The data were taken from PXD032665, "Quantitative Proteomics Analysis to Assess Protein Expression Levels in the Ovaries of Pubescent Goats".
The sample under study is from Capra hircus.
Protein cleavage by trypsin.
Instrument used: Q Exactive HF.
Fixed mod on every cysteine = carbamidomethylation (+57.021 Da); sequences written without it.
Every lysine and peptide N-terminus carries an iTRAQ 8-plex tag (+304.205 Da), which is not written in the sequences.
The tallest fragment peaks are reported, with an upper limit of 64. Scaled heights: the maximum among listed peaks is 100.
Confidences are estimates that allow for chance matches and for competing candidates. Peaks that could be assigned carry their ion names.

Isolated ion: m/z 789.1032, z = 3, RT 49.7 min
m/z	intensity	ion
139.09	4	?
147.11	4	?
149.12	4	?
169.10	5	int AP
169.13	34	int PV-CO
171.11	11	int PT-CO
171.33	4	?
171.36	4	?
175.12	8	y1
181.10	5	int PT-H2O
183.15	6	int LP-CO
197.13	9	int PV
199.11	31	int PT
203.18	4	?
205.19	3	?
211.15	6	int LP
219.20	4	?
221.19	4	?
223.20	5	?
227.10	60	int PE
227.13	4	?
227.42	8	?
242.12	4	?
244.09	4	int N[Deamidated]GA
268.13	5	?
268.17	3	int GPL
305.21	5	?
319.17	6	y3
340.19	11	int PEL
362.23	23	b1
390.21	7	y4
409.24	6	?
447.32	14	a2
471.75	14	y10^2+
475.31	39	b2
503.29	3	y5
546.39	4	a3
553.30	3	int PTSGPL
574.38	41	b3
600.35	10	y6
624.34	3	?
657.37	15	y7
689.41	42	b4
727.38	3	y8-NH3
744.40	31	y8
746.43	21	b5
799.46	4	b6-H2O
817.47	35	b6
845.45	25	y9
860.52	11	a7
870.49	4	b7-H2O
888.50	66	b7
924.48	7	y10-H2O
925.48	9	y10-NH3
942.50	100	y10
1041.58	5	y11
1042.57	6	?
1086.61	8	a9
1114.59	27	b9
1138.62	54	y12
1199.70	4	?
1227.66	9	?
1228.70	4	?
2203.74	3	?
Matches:
#1 GIVN[Deamidated]GAAPELPVPTSGPLAGSR (confidence 0.99)
Molecular formula: C97[13C]7H173N28[15N]O33
Calculated mass: 2364.2956 Da
Share of listed intensity explained: 89%
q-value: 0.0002
Measured neutral mass: 2364.288 Da
Residues the ladder does not order: P8-E9, G20-S21